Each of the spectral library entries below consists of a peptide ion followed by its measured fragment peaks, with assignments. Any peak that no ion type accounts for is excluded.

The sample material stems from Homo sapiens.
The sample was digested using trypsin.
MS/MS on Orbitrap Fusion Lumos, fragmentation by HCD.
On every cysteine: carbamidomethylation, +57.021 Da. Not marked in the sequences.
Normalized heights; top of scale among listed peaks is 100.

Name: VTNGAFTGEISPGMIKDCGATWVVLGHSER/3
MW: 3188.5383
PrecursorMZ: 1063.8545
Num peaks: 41
120.081 25 immonium F
173.128 22 a2
175.119 36 y1
183.113 14 b2-18
201.123 30 b2
243.109 51 NGA internal
273.120 34 TNG internal
286.122 30 PGM internal
288.122 20 TGE internal
297.156 16 b3-18
344.157 31 TNGA internal
372.189 31 b4
373.154 15 SPGM internal
391.194 27 y3
399.208 25 PGMI internal
415.230 14 a5
435.190 14 FTGE internal
443.224 17 b5
528.253 28 y4
585.276 91 y5
698.360 82 y6
797.429 94 y7
857.923 16 y15^2+
858.424 22 y15^2+ M+1
896.496 55 y8
1048.517 14 y19-17^2+
1057.022 68 y19^2+
1057.524 100 y19^2+ M+1
1082.576 48 y9
1100.546 60 y20^2+
1183.626 42 y10
1250.111 23 y23^2+
1250.612 40 y23^2+ M+1
1254.658 19 y11
1300.634 20 y24^2+
1301.138 49 y24^2+ M+1
1311.684 37 y12
1471.715 69 y13
1586.743 59 y14
1714.835 43 y15
1827.922 16 y16
Estimated confidence: 99%

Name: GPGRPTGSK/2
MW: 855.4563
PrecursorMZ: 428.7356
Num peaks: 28
127.086 61 a2
129.102 100 y1-18
130.086 76 y1-17
147.113 89 y1
155.081 20 b2
216.134 16 y2-18
234.145 30 y2
291.166 18 y3
340.209 7 a4
351.178 14 b4-17
368.204 46 b4
391.220 12 y8-18^2+
391.714 19 y8-17^2+
400.225 57 y8^2+
419.730 22 precursor-18^2+
420.225 21 precursor-17^2+
471.256 9 y5-18
489.267 32 y5
538.307 11 a6
548.294 11 b6-18
566.305 15 b6
595.330 27 a7
623.325 59 b7
682.362 64 a8
685.365 27 y7-17
692.346 44 b8-18
702.388 82 y7
710.358 53 b8
Estimated confidence: 99%